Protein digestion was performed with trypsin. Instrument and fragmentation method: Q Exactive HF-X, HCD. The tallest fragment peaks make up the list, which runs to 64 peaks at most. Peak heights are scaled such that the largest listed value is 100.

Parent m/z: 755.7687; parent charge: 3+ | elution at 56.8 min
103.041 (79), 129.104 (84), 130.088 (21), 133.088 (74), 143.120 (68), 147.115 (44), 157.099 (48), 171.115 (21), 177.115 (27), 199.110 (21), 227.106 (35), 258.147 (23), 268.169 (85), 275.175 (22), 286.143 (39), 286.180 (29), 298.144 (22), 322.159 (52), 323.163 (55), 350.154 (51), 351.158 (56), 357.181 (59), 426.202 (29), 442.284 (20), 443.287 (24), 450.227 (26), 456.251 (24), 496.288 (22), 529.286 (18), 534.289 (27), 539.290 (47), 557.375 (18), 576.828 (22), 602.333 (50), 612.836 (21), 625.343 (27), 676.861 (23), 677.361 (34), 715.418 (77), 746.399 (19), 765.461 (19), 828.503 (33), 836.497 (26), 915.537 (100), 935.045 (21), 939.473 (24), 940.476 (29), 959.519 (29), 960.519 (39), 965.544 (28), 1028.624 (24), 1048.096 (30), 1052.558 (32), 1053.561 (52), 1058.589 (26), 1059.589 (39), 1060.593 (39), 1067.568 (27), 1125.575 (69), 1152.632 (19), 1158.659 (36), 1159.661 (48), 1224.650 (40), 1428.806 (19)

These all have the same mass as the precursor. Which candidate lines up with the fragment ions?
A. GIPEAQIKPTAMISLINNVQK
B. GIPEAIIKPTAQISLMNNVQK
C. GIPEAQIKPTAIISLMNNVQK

Chosen: A (GIPEAQIKPTAMISLINNVQK).

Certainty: 0.99
Annotation:
129.104 y1-H2O
130.088 y1-NH3
143.120 a2
147.115 y1
171.115 b2
258.147 y2-NH3
268.169 b3
275.175 y2
298.144 internal PEA
426.202 internal PEAQ
539.290 internal PEAQI
602.333 y5
715.418 y6
828.503 y7
915.537 y8
935.045 y17²⁺
1028.624 y9
1048.096 y19²⁺
1159.661 y10
1428.806 y13
Probable second peptide in the scan: ATIVC(cam)EASLSLFAK (2+), giving b3 286.180, y7 765.461, y8 836.497, y9 965.544, y10 1125.575, y11 1224.650